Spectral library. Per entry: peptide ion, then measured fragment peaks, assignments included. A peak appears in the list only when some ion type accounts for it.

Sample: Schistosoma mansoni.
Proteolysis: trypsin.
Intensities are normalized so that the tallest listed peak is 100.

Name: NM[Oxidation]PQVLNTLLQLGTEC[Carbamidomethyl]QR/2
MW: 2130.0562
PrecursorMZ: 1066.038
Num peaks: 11
175.119 19 y1+
226.119 80 internal-PQ
262.085 45 b2+
325.187 72 internal-PQV
750.320 44 y6+
863.406 34 y7+
991.462 32 y8+
1104.548 79 y9+
1217.622 44 y10+
1432.707 95 y12+
1545.795 100 y13+
Conf.: secure

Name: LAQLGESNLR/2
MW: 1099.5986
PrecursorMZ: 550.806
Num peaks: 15
84.045 32 imm. E-H2O
86.097 87 imm. L/I
87.056 3 imm. N
101.071 49 imm. Q
102.055 11 imm. E
157.134 17 a2+
158.093 2 y1-NH3+
175.119 23 y1+
185.129 18 b2+
313.186 18 b3+
489.277 22 y4+
618.322 7 y5+
675.342 100 y6+
788.426 66 y7+
916.483 15 y8+
Conf.: secure

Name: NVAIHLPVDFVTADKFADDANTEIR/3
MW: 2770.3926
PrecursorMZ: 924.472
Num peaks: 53
197.090 2 b2-NH3+
197.129 11 internal-PV
214.119 44 b2+
223.156 18 internal-IH-CO
244.129 6 internal-DK
251.150 31 internal-IH
257.161 4 a3+
268.129 5 b3-NH3+
271.177 3 y2-NH3+
285.156 52 b3+
288.119 2 internal-TAD
288.203 56 y2+
312.156 14 internal-PVD
322.187 19 internal-AIH
362.171 2 internal-VDF
364.234 7 internal-IHL
398.240 9 b4+
435.272 7 internal-AIHL
459.224 17 internal-PVDF
507.305 11 a5+
518.276 3 b5-NH3+
535.299 35 b5+
558.292 8 internal-PVDFV
620.389 11 a6+
631.356 4 b6-NH3+
632.339 4 y5+
648.384 51 b6+
659.344 3 internal-PVDFVT
703.374 46 y6+
818.401 40 y7+
906.942 3 y16++
916.406 2 y8-NH3+
933.427 28 y8+
959.533 17 b9+
1004.465 66 y9+
1062.516 3 y19++
1106.604 16 b10+
1119.057 3 y20++
1119.564 7 y20++ 13C
1151.533 100 y10+
1205.668 11 b11+
1279.631 44 y11+
1394.652 34 y12+
1448.659 2 y13-NH3+
1465.694 32 y13+
1492.778 11 b14+
1548.727 2 y14-H2O+
1566.742 54 y14+
1665.806 12 y15+
1812.862 7 y16+
1927.898 6 y17+
2124.027 78 y19+
2374.167 13 y21+
Conf.: secure

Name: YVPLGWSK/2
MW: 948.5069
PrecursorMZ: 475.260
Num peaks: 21
70.066 41 imm. P
72.082 63 imm. V
84.081 25 imm. K-NH3
86.097 100 imm. L/I
129.102 39 y1-H2O+
130.086 6 y1-NH3+
136.076 52 imm. Y
147.113 12 y1+
183.149 10 internal-PL-CO
197.129 4 internal-VP
211.144 5 internal-PL
234.146 8 y2+
235.144 41 a2+
263.139 3 b2+
268.166 7 internal-PLG
420.225 3 y3+
454.244 3 internal-PLGW
477.246 25 y4+
541.277 2 internal-PLGWS
590.332 14 y5+
687.382 38 y6+
Conf.: secure